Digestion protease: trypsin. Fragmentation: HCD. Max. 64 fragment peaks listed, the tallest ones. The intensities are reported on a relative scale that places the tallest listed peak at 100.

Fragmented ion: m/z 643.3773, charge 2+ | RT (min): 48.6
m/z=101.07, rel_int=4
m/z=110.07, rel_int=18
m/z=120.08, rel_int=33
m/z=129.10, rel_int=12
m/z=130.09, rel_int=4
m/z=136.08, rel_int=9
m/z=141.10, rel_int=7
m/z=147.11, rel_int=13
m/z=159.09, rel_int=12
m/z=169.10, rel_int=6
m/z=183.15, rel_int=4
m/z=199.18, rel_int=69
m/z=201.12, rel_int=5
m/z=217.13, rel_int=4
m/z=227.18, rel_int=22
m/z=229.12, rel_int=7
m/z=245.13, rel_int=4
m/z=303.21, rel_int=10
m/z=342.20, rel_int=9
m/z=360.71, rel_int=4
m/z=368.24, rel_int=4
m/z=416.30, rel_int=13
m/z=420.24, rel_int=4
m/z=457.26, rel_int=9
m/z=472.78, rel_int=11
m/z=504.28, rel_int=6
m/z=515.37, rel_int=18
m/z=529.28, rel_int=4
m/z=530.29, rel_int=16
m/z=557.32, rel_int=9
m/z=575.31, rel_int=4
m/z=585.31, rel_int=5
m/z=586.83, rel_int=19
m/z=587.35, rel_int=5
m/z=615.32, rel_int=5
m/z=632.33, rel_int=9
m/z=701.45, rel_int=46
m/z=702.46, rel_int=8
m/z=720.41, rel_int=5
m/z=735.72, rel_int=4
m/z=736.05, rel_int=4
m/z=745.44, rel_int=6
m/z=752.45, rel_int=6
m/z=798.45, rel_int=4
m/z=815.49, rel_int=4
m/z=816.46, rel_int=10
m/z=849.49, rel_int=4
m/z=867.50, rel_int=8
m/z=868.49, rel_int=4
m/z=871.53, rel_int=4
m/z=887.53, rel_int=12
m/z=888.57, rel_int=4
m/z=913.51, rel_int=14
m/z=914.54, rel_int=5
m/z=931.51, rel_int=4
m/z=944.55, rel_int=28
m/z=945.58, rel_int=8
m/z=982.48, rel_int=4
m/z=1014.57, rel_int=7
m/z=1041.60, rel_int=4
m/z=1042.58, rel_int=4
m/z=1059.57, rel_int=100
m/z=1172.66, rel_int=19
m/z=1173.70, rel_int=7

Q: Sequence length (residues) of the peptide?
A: Peptide length = 10 residues.

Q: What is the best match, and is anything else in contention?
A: LLDGWWVIRK, probability 99%

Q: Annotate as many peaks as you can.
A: 129.10 [y1-H2O]; 130.09 [y1-NH3]; 147.11 [y1]; 159.09 [immonium W]; 199.18 [a2]; 201.12 [LD-CO internal]; 227.18 [b2]; 229.12 [LD internal]; 303.21 [y2]; 342.20 [b3]; 416.30 [y3]; 472.78 [y7++]; 515.37 [y4]; 530.29 [y8++]; 586.83 [y9++]; 701.45 [y5]; 887.53 [y6]; 944.55 [y7]; 1059.57 [y8]; 1172.66 [y9]